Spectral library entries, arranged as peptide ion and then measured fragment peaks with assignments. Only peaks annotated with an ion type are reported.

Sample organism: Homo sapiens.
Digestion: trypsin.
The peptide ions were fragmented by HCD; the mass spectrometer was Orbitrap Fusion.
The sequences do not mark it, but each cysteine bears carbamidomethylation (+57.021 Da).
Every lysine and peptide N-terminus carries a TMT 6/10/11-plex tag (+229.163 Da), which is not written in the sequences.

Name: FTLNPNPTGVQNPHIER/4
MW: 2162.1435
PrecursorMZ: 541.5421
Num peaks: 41
120.08 11 immonium F
171.11 20 int PT-CO
175.12 29 y1
184.11 12 int NP-CO
199.11 13 int PT
212.10 41 int NP
228.13 7 int LN
230.17 30 cleaved tag
235.12 14 int PH
238.12 13 int PTG-H2O
243.11 8 int QN
256.13 16 int PTG
277.66 8 y4++
285.16 5 int GVQ
304.16 16 y2
326.18 9 y5++
349.24 9 a1
355.20 5 int PTGV
377.24 33 b1
416.55 6 y11+++
417.24 23 y3
438.72 7 y7-NH3++
450.29 8 a2
460.27 13 b2-H2O
478.29 85 b2
554.30 18 y4
563.37 17 a3
573.36 6 b3-H2O
591.37 65 b3
624.32 6 y11++
624.83 9 y11++ isotope
634.33 6 y5-NH3
651.36 77 y5
677.41 21 a4
705.41 100 b4
748.38 5 y6-NH3
765.40 36 y6
893.45 35 y7
992.52 7 y8
1049.54 26 y9
1150.59 19 y10
Est. probability: 0.99